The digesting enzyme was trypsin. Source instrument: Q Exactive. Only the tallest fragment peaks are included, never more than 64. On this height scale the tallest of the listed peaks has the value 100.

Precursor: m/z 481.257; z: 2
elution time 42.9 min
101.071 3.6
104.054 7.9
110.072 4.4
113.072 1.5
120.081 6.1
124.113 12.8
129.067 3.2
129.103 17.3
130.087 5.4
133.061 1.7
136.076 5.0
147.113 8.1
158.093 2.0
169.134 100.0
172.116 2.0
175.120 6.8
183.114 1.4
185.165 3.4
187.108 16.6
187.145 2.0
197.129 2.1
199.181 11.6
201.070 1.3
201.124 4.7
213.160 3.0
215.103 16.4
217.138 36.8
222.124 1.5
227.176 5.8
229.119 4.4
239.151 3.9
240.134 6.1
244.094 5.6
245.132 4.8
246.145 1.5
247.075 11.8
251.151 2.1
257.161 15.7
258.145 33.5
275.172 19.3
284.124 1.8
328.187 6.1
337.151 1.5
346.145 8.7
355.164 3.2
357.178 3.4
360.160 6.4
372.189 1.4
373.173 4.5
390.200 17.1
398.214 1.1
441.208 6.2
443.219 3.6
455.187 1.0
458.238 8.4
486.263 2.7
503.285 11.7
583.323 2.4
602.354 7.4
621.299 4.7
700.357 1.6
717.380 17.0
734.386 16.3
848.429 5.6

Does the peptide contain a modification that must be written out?
Nope.

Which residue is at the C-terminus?
Lysine [K].

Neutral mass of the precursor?
Taking the proton mass 1.00728 off the m/z and then multiplying by 2 gives 960.499 Da.

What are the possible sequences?
LMDVLDQK (high, 99%)

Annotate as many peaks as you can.
* 147.113 = y1
* 275.172 = y2
* 390.200 = y3
* 503.285 = y4
* 602.354 = y5
* 717.380 = y6
* 848.429 = y7
* 245.132 = b2
* 360.160 = b3
* 129.103 = y1-H2O
* 130.087 = y1-NH3
* 257.161 = y2-H2O
* 258.145 = y2-NH3
* 372.189 = y3-H2O
* 373.173 = y3-NH3
* 700.357 = y6-NH3
* 217.138 = a2
* 328.187 = int. DVL
* 346.145 = int. MDV
* 357.178 = int. LDQ
* 101.071 = imm Q
* 104.054 = imm M